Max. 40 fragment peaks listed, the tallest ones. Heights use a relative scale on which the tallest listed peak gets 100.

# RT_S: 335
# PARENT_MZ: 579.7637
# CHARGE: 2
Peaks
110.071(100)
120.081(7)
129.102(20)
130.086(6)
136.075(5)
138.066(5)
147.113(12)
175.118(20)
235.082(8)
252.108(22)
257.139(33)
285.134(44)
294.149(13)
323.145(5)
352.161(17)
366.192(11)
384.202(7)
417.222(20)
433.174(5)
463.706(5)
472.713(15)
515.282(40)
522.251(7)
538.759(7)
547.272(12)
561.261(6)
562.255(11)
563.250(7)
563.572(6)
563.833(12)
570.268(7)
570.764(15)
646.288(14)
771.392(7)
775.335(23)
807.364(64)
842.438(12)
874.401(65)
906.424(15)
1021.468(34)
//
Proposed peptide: HFVEGGDAGNR, probability 0.90
Modifications: none; Theoretical neutral mass: 1157.5214 Da; Intensity explained: 54%; Bond coverage: 7 of 10; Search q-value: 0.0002; Protein: Large ribosomal subunit protein uL30 (RPL7, A0A8D3DFV4); Residues: 224-234; Organism: Scophthalmus maximus; Measured neutral mass: 1157.513 Da; Residues whose order the peaks leave open: G6-D7, A8-N10
Peak identities:
y1 +R	175.118
y4 +AGN	417.222
y7 +GGD	646.288
y8 +E	775.335
y9 +V	874.401
y10 +F	1021.468
b2 +HF	285.134
b3 +V	384.202
b5 +EG	570.268
b3-H2O	366.192
a2	257.139
parent-H2O²⁺	570.764
H immonium	110.071
F immonium	120.081

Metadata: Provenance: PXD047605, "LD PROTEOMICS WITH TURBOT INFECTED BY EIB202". The origin of the sample is Scophthalmus maximus. The sample: material: liver lipid droplets; time: 48 hours post-injection; treatment: PBS injection (control). Peptides were generated by digestion with trypsin. Recorded with HCD fragmentation (instrument: Q Exactive HF).